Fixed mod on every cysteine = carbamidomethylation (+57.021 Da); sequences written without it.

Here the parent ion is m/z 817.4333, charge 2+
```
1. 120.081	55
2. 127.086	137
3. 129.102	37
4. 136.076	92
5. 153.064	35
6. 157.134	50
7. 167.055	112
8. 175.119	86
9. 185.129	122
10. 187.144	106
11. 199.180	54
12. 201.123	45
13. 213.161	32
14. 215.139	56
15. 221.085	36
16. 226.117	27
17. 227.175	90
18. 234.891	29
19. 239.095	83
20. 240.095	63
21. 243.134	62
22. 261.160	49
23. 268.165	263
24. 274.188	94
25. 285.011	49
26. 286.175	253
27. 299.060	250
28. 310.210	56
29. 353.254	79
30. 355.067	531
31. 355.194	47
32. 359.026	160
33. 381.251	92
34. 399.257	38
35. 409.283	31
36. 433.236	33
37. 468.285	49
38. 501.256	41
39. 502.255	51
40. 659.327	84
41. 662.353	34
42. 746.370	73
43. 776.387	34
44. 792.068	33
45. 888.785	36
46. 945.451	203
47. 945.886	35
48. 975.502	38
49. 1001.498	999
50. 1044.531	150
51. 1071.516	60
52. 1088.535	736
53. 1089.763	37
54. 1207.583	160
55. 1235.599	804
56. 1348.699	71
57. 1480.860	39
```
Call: LATIFSPQNASTEVR
Match confidence: 0.99
Modified residues: none; Elemental formula: C71H116N20O24; Calculated monoisotopic mass: 1632.8471 Da; Precursor mass error: +3.0 ppm; Share of listed intensity explained: 57%; Bond coverage: 9 of 14; Precursor neutral mass: 1632.852 Da; Residues whose order the peaks leave open: L1-A2, P7-Q8, A10-E13
Ion assignments:
```
1. 120.081	55 = Imm-F
2. 127.086	137 = ?
3. 129.102	37 = ?
4. 136.076	92 = ?
5. 153.064	35 = ?
6. 157.134	50 = a2
7. 167.055	112 = ?
8. 175.119	86 = y1
9. 185.129	122 = b2
10. 187.144	106 = TI-CO internal
11. 199.180	54 = ?
12. 201.123	45 = ?
13. 213.161	32 = ?
14. 215.139	56 = TI internal
15. 221.085	36 = ?
16. 226.117	27 = PQ internal
17. 227.175	90 = ?
18. 234.891	29 = ?
19. 239.095	83 = ?
20. 240.095	63 = ?
21. 243.134	62 = ?
22. 261.160	49 = IF internal
23. 268.165	263 = b3-H2O
24. 274.188	94 = y2
25. 285.011	49 = ?
26. 286.175	253 = b3
27. 299.060	250 = ?
28. 310.210	56 = ?
29. 353.254	79 = ?
30. 355.067	531 = ?
31. 355.194	47 = ?
32. 359.026	160 = ?
33. 381.251	92 = b4-H2O
34. 399.257	38 = b4
35. 409.283	31 = ?
36. 433.236	33 = ?
37. 468.285	49 = ?
38. 501.256	41 = y9++
39. 502.255	51 = ?
40. 659.327	84 = ?
41. 662.353	34 = y6
42. 746.370	73 = ?
43. 776.387	34 = y7
44. 792.068	33 = ?
45. 888.785	36 = ?
46. 945.451	203 = ?
47. 945.886	35 = ?
48. 975.502	38 = ?
49. 1001.498	999 = y9
50. 1044.531	150 = ?
51. 1071.516	60 = y10-NH3
52. 1088.535	736 = y10
53. 1089.763	37 = ?
54. 1207.583	160 = ?
55. 1235.599	804 = y11
56. 1348.699	71 = y12
57. 1480.860	39 = ?
```

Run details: Biological source: Pseudomonas aeruginosa BWHPSA046. Sample details: strain: PAO1; material: total cell lysate; extract: streptavidin enrichment of desthiobiotin-clicked proteins. The sample was digested using trypsin. What were the spectra measured on? Q Exactive Plus. Charge deconvolution was applied to those fragments whose charge was readable.